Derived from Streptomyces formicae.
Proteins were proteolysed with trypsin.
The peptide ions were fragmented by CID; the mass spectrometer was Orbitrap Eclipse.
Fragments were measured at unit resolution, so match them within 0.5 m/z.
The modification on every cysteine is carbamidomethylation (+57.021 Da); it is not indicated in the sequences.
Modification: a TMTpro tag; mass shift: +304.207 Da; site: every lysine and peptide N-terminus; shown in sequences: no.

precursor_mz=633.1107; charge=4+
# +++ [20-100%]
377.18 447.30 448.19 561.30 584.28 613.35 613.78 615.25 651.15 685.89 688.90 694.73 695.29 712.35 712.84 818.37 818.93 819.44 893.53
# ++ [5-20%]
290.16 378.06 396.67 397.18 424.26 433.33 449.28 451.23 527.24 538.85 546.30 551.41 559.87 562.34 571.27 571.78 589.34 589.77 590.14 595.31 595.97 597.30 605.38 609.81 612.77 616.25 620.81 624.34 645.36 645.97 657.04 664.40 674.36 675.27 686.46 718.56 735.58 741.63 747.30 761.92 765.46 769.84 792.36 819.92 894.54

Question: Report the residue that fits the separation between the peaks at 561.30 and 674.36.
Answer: The step is 113.06; leucine or isoleucine (L/I) has residue mass 113.08 and matches it.

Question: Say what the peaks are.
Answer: [(290.16, "y2"), (377.18, "y3"), (448.19, "y4"), (561.30, "y5"), (674.36, "y6"), (571.27, "y11++"), (620.81, "y12++"), (818.93, "y16++"), (664.40, "b3"), (735.58, "b4"), (792.36, "b5"), (893.53, "b6"), (695.29, "b11++"), (685.89, "b11-H2O++"), (378.06, "y3 13C"), (449.28, "y4 13C"), (562.34, "y5 13C"), (675.27, "y6 13C"), (894.54, "b6 13C")]

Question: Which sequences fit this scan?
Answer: LVFAGTPEVAVPALDALIASDR
Confidence in the match: confident

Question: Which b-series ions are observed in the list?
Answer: b3, b4, b5, b6 and b11.

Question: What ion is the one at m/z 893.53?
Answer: The ion observed at m/z 893.53 is b6. It represents the first 6 residues (LVFAGT), charge 1+.

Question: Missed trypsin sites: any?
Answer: No.